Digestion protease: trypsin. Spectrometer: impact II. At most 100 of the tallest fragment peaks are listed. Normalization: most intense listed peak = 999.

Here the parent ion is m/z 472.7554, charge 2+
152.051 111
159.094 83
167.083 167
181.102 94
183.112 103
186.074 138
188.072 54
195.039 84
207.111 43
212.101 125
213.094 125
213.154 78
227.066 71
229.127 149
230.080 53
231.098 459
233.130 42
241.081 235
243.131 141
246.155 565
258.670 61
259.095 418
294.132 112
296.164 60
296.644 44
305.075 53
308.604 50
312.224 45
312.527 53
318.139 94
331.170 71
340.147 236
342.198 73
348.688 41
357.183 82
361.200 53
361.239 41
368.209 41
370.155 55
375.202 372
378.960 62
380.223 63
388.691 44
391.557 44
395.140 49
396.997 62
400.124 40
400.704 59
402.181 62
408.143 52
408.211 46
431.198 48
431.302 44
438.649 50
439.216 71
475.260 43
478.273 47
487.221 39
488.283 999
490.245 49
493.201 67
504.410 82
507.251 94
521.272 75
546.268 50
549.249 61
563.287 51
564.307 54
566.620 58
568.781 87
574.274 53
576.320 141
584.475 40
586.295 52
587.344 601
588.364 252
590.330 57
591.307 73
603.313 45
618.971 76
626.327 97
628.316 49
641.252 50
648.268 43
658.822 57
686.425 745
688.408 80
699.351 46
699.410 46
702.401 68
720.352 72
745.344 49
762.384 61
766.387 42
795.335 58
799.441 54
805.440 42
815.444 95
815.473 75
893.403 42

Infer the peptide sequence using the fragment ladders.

Precursor m/z 472.7554, charge 2+, neutral mass 943.496 Da.

y series, read from the C-terminus, beginning at water plus a proton (19.018):
y2 246.155: +227.137 = possibly A + R, or L/I + N, or Q + V
y3 375.202: +129.047 = E
y4 488.283: +113.081 = L/I
y5 587.344: +99.061 = V
y6 686.425: +99.081 = V
y7 815.473: +129.048 = E
Subtract the last y ion from the whole peptide (MH+): 129.03 = E

b series | from N-terminus | start H+ (1.007):
b2 259.095: +258.088 = perhaps E + E
b? 699.351: +440.256 = a gap, not read here
Whole peptide (MH+, less water) minus the last b ion: 227.14 = possibly A + R, or L/I + N, or Q + V

The steps fix EEVVLE[gap 227.137], where a mass stands for residues that they leave open. Mass does not tell L from I, so L stands for either.

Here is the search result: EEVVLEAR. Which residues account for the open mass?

The gap of 227.137 is AR, calculated 227.138.
Whole peptide: calculated 943.497 Da, measured 943.496.

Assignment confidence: firm
Fragment assignments: 229.127 is y2-NH3, 231.098 is a2, 241.081 is b2-H2O, 246.155 is y2, 259.095 is b2, 340.147 is b3-H2O, 357.183 is y3-H2O, 375.202 is y3, 439.216 is b4-H2O, 488.283 is y4, 587.344 is y5, 686.425 is y6, 699.351 is b6, 815.473 is y7